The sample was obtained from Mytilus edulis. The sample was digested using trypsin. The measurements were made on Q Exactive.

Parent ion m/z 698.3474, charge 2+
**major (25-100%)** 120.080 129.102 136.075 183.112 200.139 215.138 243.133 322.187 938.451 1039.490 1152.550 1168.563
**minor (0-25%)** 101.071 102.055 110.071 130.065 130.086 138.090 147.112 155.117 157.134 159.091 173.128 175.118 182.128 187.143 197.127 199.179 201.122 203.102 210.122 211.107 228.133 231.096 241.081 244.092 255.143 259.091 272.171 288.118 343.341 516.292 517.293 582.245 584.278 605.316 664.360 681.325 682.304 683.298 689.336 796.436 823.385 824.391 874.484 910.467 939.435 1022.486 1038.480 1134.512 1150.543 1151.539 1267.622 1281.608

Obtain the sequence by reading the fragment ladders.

The precursor is at m/z 698.3474, its charge is 2+, and its neutral mass is 1394.680 Da.

y ladder, read from the C-terminal end, beginning with water plus a proton (19.018):
y1 175.118: +156.100 = R
y2 322.187: +147.069 = F
y4 584.278: +262.091 = tentatively D + F, or M + M, order unknown
y6 796.436: +212.158 = tentatively L/I + V, order unknown
y7 910.467: +114.031 = N
y9 1168.563: +258.096 = possibly E + E
y10 1267.622: +99.059 = V
From the final y ion to the full peptide (MH+): 128.07 = Q

Together the steps give QV{258.096}N{212.158}{262.091}FR, with each open stretch written as its mass.

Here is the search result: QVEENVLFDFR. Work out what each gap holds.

EE weighs 258.085, for the gap of 258.096.
VL weighs 212.152, for the gap of 212.158.
FD weighs 262.095, for the gap of 262.091.
Whole peptide: calculated 1394.683 Da, measured 1394.680.

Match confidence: firm
Fragment matches:
| m/z | ion |
|---|---|
| 101.071 | a1 |
| 102.055 | imm. E |
| 120.080 | imm. F |
| 175.118 | y1 |
| 200.139 | a2 |
| 210.122 | b2-H2O |
| 211.107 | b2-NH3 |
| 228.133 | b2 |
| 322.187 | y2 |
| 582.245 | b5-H2O |
| 584.278 | y4 |
| 681.325 | b6-H2O |
| 682.304 | b6-NH3 |
| 689.336 | precursor-H2O++ |
| 796.436 | y6 |
| 910.467 | y7 |
| 1022.486 | y8-NH3 |
| 1150.543 | y9-H2O |
| 1151.539 | y9-NH3 |
| 1168.563 | y9 |
| 1267.622 | y10 |